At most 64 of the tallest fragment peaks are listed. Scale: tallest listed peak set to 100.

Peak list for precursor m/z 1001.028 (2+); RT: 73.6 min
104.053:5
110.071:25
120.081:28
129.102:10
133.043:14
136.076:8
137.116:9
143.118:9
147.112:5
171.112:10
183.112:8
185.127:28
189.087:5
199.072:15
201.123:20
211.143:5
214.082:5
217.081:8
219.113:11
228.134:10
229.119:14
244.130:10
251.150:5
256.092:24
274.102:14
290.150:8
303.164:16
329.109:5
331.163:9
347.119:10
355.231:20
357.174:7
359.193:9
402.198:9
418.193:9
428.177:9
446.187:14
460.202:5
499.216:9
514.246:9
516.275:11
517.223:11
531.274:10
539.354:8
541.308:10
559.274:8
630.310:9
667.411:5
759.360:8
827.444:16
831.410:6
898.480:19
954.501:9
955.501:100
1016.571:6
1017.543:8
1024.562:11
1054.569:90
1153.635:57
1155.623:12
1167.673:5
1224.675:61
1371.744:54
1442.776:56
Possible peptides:
* LDSSGVAFAVVGAC(cam)QALGLR(+10) (99%)
Intensity explained: 68% | Backbone bonds with an ion: 14 of 19 | Organism: Homo sapiens | Residues the ladder does not order: L1-D2, S3-G5, A16-L17, G18-L19
Assignments: 185.127 [y1], 355.231 [y3], 539.354 [y5], 667.411 [y6], 827.444 [y7], 898.480 [y8], 955.501 [y9], 1054.569 [y10], 1153.635 [y11], 1224.675 [y12], 1371.744 [y13], 1442.776 [y14], 229.119 [b2], 460.202 [b5], 559.274 [b6], 630.310 [b7], 759.360 [b8-H2O], 201.123 [a2], 531.274 [a6], 143.118 [internal VA-CO], 171.112 [internal VA], 219.113 [internal AF], 228.134 [internal GVA], 244.130 [internal SGV], 290.150 [internal AFA], 331.163 [internal SSGV], 347.119 [internal DSSG], 120.081 [immonium F], 133.043 [immonium C(cam)]

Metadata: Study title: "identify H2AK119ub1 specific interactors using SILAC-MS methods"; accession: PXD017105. Organism: Homo sapiens. Sample conditions: strain: HEK293T; material: nuclear extract pull-down; extract: mononucleosome pull-down, in-gel digest; bait: H2AK119ub1 mononucleosome and unmodified H2A mononucleosome mixed. For digestion, trypsin was used. Acquisition: HCD on Q Exactive.